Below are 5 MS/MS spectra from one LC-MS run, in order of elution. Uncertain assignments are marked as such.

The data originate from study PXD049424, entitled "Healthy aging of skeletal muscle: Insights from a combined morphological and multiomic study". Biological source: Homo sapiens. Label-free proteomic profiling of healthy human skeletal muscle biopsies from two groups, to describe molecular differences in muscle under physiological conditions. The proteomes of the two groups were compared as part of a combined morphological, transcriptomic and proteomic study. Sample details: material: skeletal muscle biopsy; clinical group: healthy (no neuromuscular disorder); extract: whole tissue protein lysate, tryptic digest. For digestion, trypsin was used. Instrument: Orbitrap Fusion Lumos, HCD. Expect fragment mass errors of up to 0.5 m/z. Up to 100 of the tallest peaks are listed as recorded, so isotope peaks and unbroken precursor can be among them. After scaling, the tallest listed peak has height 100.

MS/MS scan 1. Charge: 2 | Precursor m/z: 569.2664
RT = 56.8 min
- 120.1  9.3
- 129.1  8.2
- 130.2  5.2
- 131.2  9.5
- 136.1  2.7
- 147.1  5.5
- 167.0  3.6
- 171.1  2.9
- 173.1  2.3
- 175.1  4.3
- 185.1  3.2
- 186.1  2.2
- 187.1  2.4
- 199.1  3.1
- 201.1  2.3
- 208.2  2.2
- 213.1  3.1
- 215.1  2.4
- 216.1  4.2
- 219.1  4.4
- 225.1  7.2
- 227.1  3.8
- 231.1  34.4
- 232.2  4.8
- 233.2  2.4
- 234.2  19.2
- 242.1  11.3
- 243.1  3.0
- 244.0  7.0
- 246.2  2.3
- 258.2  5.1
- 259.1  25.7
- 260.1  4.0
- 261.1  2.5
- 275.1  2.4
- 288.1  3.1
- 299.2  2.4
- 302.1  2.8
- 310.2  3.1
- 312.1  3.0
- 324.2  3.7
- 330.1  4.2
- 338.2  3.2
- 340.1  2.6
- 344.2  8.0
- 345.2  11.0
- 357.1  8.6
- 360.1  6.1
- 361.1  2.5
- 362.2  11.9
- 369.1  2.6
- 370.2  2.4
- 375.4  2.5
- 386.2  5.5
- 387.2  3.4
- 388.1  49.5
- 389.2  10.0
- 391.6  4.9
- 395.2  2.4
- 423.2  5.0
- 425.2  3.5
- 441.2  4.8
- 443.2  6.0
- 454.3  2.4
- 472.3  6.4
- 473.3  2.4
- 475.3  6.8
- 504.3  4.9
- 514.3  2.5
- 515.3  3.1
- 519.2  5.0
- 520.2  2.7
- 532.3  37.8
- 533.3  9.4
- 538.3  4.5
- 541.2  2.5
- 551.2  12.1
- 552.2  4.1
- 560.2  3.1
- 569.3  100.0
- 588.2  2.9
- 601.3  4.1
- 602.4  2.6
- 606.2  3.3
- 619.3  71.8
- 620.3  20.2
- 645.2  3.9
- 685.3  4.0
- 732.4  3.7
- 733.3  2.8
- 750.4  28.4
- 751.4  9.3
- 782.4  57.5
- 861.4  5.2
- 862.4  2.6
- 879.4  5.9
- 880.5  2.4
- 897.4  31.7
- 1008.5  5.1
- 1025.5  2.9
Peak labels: F immonium 120.1, y1-H2O 129.1, y1 147.1, y2-H2O 216.1, a2 231.1, y2 234.2, b2-NH3 242.1, b2 259.1, y3-H2O 344.2, y3-NH3 345.2, a3 360.1, y3 362.2, b3 388.1, b3 13C 389.2, y4 475.3, y5-NH3 515.3, b4 519.2, y5 532.3, y5 13C 533.3, b5-H2O 588.2, y6-H2O 601.3, b5 606.2, y6 619.3, y6 13C 620.3, b6-H2O 645.2, y7-H2O 732.4, y7 750.4, y7 13C 751.4, y8-H2O 861.4, y8 879.4, y8 13C 880.5, y9-H2O 1008.5
Shortlist:
  E[-18.0106]FEMSGLQSK, probability 80%
Observed mass: 1136.518 Da

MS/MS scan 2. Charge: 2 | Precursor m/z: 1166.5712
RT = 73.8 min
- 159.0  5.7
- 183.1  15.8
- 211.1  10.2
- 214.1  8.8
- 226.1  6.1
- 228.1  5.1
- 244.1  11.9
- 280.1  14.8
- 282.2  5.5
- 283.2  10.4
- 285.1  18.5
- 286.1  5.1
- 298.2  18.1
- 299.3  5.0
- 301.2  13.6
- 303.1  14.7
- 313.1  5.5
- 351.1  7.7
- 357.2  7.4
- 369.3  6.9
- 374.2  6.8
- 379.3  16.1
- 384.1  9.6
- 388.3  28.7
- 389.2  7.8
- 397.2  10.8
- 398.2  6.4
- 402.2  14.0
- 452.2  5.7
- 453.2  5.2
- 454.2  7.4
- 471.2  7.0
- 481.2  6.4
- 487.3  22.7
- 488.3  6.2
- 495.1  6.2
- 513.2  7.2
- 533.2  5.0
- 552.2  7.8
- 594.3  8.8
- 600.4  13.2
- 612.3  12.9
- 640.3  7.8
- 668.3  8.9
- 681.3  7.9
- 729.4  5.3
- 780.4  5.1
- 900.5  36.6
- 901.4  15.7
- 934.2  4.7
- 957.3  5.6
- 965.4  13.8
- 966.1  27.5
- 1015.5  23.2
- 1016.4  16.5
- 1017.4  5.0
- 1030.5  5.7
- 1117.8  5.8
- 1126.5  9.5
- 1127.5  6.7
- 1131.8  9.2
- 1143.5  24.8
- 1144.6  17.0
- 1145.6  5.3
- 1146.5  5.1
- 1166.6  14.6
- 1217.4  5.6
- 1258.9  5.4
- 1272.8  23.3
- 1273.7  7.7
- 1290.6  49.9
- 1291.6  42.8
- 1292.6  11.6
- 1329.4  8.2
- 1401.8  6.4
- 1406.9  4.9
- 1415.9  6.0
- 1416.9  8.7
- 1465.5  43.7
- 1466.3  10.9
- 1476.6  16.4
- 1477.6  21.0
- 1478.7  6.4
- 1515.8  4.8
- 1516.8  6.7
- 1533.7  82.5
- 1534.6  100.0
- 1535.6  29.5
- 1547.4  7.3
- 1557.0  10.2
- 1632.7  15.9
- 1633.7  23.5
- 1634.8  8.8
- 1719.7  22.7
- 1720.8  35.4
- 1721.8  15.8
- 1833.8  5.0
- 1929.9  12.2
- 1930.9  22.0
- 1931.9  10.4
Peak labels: b3 or y2 244.1, y3-H2O 283.2, y3 301.2, a4 303.1, b4-H2O 313.1, a5 374.2, b5-H2O 384.1, y4 388.3, y4 13C 389.2, b5 402.2, a6 471.2, b6-H2O 481.2, y5 487.3, y5 13C 488.3, b7-H2O 594.3, y6 600.4, b7 612.3, b8-H2O 681.3, y7 729.4, b9-H2O 780.4, y9 900.5, y9 13C 901.4, y18++ 966.1, y10 1015.5, y10 13C 1016.4, y11-H2O 1126.5, y12 1291.6, y12 13C 1292.6, y13 1477.6, y13 13C 1478.7, y14-H2O 1516.8, y14 1534.6, y14 13C 1535.6, y15 1633.7, y15 13C 1634.8, y16 1720.8, y16 13C 1721.8, y17 1833.8, y18 1930.9, y18 13C 1931.9
Shortlist:
  VSGSAPISVGWFQ[+0.9840]DGNEIVSGPK, probability 50%
  VSGSAPISVGWFQDGN[+0.9840]EIVSGPK, probability 30%
Observed mass: 2331.128 Da

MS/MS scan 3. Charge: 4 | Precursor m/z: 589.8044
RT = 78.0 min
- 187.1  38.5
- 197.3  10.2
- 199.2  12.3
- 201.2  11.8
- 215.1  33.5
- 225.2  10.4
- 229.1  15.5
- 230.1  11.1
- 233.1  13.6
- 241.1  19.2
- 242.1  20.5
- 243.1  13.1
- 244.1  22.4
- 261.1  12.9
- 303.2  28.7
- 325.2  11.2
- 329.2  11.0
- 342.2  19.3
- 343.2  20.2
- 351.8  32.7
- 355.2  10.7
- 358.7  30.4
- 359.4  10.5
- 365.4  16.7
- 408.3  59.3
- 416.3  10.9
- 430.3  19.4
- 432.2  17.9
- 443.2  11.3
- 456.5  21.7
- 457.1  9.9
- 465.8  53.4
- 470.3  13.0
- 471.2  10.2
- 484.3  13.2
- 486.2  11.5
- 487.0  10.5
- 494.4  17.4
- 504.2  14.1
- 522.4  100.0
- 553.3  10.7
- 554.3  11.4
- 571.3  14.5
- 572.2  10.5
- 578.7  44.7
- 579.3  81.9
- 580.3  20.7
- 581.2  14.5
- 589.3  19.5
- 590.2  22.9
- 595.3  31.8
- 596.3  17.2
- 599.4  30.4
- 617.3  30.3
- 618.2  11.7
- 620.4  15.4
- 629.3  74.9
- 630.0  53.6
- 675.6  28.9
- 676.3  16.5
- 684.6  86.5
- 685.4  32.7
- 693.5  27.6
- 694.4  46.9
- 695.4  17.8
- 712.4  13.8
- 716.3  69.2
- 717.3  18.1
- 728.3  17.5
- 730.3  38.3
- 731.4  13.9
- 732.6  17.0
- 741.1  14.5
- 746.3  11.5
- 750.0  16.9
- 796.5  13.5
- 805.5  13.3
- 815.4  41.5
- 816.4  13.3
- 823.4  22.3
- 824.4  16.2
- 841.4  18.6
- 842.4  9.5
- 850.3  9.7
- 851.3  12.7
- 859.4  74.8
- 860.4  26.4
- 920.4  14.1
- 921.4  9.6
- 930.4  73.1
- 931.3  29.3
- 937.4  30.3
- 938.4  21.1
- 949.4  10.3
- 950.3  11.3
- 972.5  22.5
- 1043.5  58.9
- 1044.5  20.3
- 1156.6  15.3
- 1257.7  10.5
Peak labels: -
Shortlist: not identified
Observed mass: 2355.188 Da

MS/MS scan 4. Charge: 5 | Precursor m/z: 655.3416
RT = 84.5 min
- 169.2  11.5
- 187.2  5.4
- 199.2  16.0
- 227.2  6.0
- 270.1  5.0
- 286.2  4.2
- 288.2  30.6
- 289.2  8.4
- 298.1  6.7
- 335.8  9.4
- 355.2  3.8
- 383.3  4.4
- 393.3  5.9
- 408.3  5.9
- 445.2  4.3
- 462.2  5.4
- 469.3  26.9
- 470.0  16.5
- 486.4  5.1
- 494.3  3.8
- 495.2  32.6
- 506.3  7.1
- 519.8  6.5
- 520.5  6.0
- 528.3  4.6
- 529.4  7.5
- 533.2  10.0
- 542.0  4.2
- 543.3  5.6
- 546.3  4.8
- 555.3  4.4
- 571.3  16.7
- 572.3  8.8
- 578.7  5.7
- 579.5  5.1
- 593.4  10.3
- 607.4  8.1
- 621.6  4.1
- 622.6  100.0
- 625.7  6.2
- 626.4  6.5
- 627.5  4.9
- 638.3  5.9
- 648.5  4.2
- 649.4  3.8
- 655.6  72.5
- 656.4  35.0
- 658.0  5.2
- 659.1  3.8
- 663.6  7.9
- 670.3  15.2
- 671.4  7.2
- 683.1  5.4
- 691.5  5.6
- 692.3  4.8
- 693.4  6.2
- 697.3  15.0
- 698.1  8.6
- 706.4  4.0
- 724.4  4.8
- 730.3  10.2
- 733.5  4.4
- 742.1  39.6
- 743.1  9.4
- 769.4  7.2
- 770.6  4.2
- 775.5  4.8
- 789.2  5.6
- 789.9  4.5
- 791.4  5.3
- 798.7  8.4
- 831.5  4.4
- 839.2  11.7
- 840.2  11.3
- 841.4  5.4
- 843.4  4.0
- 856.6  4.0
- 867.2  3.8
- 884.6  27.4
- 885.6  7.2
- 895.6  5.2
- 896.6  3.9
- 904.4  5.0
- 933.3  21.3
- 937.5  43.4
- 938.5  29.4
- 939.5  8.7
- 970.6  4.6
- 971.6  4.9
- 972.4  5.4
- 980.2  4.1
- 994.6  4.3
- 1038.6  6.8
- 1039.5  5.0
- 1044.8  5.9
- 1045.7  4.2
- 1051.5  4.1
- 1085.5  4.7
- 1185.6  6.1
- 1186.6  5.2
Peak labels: a2 199.2, b2 227.2, a3 286.2, y6++ 335.8, y4 462.2, y9++ 469.3, y14+++ 495.2, y5 533.2, y6 670.3, y6 13C 671.4, y20+++ 697.3, y21+++ 730.3, y14++ 742.1, y7 769.4, y7 13C 770.6, y15++ 798.7, b13++ 839.2, y9 937.5, y9 13C 938.5, b6 972.4, y19++ 994.6, y10 1038.6, y10 13C 1039.5, b7 1085.5, y11 1185.6, y11 13C 1186.6
Shortlist:
  LLSHC[+305.0682]LLVTLAAHLPAEFTPAVHASLDK, probability 85%
Explained intensity: 33%; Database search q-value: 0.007; Observed mass: 3271.672 Da; Order not shown by the fragments: S3-L6, L10-H13, P15-E17, P20-A21, S25-K28

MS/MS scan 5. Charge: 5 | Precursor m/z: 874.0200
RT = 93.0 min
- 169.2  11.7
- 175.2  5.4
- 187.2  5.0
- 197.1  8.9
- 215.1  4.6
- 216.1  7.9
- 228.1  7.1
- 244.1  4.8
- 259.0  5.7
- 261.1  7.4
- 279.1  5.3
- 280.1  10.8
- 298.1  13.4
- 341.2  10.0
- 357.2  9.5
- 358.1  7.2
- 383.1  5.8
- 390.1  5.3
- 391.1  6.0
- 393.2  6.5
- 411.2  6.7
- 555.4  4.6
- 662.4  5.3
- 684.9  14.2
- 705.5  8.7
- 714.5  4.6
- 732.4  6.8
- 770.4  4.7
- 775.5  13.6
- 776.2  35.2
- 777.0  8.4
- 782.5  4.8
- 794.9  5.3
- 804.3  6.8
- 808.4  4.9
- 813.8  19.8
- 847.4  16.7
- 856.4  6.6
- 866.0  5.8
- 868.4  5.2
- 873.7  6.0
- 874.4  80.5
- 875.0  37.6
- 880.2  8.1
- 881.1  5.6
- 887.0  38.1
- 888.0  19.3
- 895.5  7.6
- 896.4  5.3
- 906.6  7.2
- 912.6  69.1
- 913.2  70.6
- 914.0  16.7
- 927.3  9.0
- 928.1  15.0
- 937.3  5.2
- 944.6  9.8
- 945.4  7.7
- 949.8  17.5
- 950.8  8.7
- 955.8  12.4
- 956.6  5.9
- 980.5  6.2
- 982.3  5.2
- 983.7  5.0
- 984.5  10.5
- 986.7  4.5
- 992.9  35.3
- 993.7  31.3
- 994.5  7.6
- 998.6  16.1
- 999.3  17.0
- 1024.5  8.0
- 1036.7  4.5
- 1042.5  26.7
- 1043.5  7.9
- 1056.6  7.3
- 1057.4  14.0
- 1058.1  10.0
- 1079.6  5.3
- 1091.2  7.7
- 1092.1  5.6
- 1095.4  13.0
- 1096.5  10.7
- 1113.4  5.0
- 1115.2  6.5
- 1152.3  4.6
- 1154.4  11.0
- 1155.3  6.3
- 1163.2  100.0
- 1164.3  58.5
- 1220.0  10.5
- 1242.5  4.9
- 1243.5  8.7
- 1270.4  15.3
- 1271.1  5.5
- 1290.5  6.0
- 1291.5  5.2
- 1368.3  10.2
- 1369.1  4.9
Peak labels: y1 175.2, b2 228.1, b3 357.2, b6 732.4, y19+++ 776.2, y6-NH3 808.4, y20+++ 813.8, y21+++ 847.4, y22+++ 880.2, y14++ 887.0, b7 895.5, b7 13C 896.4, y23+++ 912.6, y15++ 944.6, y24+++ 955.8, y25+++ 998.6, b8 1024.5, y26+++ 1042.5, b9 1095.4, b9 13C 1096.5, y19++ 1163.2, y20++ 1220.0, b10 1242.5, y21++ 1270.4, y23++ 1368.3
Shortlist:
  LNEIDFYEAFMEEPVTIPDKPN[+0.9840]SEEEIVNFVEEHRR, probability 85%
  LNEIDFYEAFMEEPVTIPDKPNSEEEIVN[+0.9840]FVEEHRR, probability 5%
Explained intensity: 36%; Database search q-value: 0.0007; Observed mass: 4365.064 Da; Order not shown by the fragments: L1-N2, I4-F6, P18-P21, S23-R35